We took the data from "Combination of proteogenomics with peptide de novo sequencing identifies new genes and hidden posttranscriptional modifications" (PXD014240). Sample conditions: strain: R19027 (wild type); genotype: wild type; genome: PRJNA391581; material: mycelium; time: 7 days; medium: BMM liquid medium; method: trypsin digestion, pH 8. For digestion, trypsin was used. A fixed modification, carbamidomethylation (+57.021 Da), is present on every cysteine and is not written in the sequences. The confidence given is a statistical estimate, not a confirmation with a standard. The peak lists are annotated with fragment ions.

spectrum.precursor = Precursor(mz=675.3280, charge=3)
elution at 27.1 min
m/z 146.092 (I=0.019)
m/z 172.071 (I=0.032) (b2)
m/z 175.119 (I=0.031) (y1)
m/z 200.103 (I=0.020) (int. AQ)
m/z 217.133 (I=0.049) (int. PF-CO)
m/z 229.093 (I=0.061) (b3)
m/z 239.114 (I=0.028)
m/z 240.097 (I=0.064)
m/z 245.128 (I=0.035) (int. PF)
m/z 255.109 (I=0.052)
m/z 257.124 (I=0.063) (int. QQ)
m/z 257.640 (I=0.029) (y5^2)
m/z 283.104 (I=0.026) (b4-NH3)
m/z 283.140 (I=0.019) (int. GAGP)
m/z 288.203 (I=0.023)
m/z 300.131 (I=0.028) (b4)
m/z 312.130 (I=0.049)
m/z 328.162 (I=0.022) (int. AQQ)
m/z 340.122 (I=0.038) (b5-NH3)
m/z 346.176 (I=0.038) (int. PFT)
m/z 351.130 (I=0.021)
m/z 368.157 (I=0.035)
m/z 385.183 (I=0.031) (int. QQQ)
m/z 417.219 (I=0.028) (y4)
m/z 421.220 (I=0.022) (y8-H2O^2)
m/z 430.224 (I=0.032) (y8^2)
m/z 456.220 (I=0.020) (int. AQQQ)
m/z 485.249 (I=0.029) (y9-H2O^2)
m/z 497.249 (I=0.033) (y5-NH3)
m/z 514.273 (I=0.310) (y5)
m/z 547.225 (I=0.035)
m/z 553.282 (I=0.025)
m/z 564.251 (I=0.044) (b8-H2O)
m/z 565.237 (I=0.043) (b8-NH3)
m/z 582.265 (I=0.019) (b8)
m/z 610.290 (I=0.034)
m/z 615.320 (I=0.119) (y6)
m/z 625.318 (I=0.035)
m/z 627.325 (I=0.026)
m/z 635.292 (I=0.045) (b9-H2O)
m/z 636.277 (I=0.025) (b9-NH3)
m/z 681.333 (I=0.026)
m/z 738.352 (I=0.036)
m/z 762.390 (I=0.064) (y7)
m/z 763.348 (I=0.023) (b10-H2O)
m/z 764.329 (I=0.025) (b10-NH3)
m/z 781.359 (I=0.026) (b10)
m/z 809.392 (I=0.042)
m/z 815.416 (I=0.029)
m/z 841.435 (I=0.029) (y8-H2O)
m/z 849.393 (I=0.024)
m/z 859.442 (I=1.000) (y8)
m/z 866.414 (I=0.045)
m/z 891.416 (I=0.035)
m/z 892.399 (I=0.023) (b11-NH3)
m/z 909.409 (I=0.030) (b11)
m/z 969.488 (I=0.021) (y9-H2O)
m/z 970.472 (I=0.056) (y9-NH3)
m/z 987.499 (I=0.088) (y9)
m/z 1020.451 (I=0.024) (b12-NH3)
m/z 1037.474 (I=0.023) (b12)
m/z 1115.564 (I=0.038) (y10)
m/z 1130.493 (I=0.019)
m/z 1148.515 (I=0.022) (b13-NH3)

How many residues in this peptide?
21 residues in total.

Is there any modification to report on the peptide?
No, none to report.

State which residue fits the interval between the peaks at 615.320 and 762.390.
The interval measures 147.070 and matches phenylalanine (F), residue mass 147.068.

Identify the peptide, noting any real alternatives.
GNGAGPGAAQQQQPFTPGGQR
Probability: 99%
Other contenders: none found

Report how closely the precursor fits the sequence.
Error in ppm: +0.1 (calculated m/z 675.3279).

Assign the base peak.
m/z 859.442 is due to y8, that is, the last 8 residues (PFTPGGQR), charge 1+.

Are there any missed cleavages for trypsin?
No, none.

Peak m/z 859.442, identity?
Assignment for m/z 859.442: y8, i.e. the last 8 residues (PFTPGGQR), charge 1+.